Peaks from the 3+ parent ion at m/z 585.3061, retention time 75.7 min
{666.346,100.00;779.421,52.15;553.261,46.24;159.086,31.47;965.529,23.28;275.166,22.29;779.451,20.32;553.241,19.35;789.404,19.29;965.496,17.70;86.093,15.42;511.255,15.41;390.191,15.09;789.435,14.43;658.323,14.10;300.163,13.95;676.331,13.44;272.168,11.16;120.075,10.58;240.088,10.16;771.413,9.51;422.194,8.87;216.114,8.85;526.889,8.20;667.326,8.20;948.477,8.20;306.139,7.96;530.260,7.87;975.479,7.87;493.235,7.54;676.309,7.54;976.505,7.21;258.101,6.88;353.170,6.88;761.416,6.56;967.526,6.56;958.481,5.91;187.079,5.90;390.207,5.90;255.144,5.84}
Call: EQLSAFIWLLYDGAK 0.99
PTMs: none
Formula: C84H124N18O23
Monoisotopic mass: 1752.9087 Da
Precursor mass error: -6.9 ppm
Share of listed intensity explained: 61%
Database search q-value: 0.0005
Taxon: Helicobacter pylori
Assigned peaks:
{666.346,100.00 <y6>;779.421,52.15 <y7>;553.261,46.24 <y5>;159.086,31.47 <?>;965.529,23.28 <?>;275.166,22.29 <y3>;779.451,20.32 <?>;553.241,19.35 <?>;789.404,19.29 <b7>;965.496,17.70 <y8>;86.093,15.42 <immonium L/I>;511.255,15.41 <b5-H2O>;390.191,15.09 <y4>;789.435,14.43 <?>;658.323,14.10 <b6-H2O>;300.163,13.95 <?>;676.331,13.44 <b6>;272.168,11.16 <?>;120.075,10.58 <?>;240.088,10.16 <?>;771.413,9.51 <b7-H2O>;422.194,8.87 <?>;216.114,8.85 <?>;526.889,8.20 <?>;667.326,8.20 <?>;948.477,8.20 <y8-NH3>;306.139,7.96 <SAF internal>;530.260,7.87 <?>;975.479,7.87 <b8>;493.235,7.54 <?>;676.309,7.54 <?>;976.505,7.21 <?>;258.101,6.88 <b2>;353.170,6.88 <?>;761.416,6.56 <y7-H2O>;967.526,6.56 <?>;958.481,5.91 <?>;187.079,5.90 <?>;390.207,5.90 <y7 2+>;255.144,5.84 <?>}

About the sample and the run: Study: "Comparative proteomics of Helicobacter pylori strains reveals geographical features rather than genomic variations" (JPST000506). The sample: organism: Helicobacter pylori. Protease used: trypsin.